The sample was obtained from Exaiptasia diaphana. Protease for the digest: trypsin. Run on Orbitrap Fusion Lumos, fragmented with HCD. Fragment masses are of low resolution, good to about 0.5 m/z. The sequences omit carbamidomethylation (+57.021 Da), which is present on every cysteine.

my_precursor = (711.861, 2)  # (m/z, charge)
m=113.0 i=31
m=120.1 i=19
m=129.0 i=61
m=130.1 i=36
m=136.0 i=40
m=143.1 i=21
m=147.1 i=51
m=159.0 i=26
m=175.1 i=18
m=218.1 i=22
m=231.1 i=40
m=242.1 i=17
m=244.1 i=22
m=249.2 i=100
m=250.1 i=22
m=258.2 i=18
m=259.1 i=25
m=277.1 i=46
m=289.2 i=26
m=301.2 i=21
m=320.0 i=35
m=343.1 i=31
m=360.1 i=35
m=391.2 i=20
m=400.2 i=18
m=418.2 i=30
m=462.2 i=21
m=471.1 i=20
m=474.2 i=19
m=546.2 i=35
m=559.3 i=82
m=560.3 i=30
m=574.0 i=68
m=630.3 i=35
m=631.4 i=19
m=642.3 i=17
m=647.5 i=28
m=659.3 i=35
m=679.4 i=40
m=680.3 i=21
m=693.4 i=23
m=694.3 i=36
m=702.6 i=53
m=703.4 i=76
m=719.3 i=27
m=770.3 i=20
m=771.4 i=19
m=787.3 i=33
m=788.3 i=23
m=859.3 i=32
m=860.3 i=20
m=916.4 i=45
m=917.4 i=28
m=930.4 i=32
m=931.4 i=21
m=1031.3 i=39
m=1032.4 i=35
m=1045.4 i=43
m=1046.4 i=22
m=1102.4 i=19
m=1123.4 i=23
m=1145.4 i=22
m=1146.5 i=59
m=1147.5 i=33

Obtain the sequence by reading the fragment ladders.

The precursor at m/z 711.861 with charge 2+ has a neutral mass of 1421.707 Da.

y series (read from the C-terminus; start 19.018, water plus a proton):
y1 147.1: +128.1 = K/Q
y2 218.1: +71.0 = A
y3 289.2: +71.1 = A
y4 418.2: +129.0 = E
y5 546.2: +128.0 = K/Q
y6 659.3: +113.1 = L/I
y7 787.3: +128.0 = K/Q
y8 916.4: +129.1 = E
y9 1045.4: +129.0 = E
y10 1146.5: +101.1 = T
From the end of the y ladder to the whole peptide (MH+): 276.2 = tentatively E + F, or E + M(+15.99), or L/I + Y, order unknown

Result: [gap 276.2]TEE(K/Q)L(K/Q)EAA(K/Q), incomplete where a mass is shown. L = Leu or Ile.

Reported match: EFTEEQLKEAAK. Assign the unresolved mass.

- EF: calculated 276.111, observed 276.2
The whole peptide comes to 1421.704 Da, against 1421.707 measured.

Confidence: 0.99
Peak annotations:
- y1, 147.1
- y2, 218.1
- y3, 289.2
- y4, 418.2
- y5, 546.2
- y6, 659.3
- y7, 787.3
- y8, 916.4
- y9, 1045.4
- y10, 1146.5
- y10 2+, 574.0
- y11 2+, 647.5
- b2, 277.1
- y1-H2O, 129.0
- y4-H2O, 400.2
- y6-NH3, 642.3
- y7-NH3, 770.3
- b2-H2O, 259.1
- b3-H2O, 360.1
- b7-H2O, 859.3
- a2, 249.2
- precursor-H2O 2+, 702.6
- imm. F, 120.1
- y8 isotope, 917.4
- y9 isotope, 1046.4
- y10 isotope, 1147.5